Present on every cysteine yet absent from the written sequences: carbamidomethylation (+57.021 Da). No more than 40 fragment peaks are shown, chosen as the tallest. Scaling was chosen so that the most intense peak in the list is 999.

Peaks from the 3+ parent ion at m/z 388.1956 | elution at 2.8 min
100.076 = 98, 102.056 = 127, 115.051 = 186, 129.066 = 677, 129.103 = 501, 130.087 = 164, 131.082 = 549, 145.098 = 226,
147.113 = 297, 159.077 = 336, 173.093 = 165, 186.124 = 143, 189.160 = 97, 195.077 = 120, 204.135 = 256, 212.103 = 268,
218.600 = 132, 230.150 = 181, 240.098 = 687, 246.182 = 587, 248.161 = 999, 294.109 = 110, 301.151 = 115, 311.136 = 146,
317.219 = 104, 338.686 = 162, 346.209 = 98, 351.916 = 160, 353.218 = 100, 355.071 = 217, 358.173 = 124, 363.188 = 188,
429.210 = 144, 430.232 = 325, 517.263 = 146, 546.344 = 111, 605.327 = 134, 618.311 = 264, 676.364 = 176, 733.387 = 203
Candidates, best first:
1) EQATGAK(+114.04)DTK [very strong]
Mods: a diglycine remnant of ubiquitin on K7
Theoretical neutral mass: 1161.5626 Da
Share of listed intensity explained: 47%
Cleavages seen: 7 of 9
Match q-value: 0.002
Protein: Induced myeloid leukemia cell differentiation protein Mcl-1 (MCL1, Q07820)
Ions assigned: a1 = 102.056 | y1-H2O = 129.103 | y1-NH3 = 130.087 | y1 = 147.113 | y3-H2O(2+) = 173.093 | y2-H2O = 230.150 | b2-H2O = 240.098 | y2 = 248.161 | a3 = 301.151 | b3-H2O = 311.136 | y5(2+) = 338.686 | internal QATG = 358.173 | y3 = 363.188 | internal AK(+114.04)D = 429.210 | y9(2+) = 517.263 | y4 = 605.327 | y5 = 676.364 | y6 = 733.387

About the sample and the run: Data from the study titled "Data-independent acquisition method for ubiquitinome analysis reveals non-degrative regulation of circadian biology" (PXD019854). Biological source: Homo sapiens. Sample details: strain: U2OS; material: cells; treatment: MG132 (proteasome inhibitor); dose: 10 µM; time: 4 h; medium: DMEM with 10% fetal bovine serum; extract: diGly (K-ε-GG) antibody enrichment; fraction: pool P2. The protease used was trypsin. The instrument in this experiment was Q Exactive; ions were fragmented by HCD.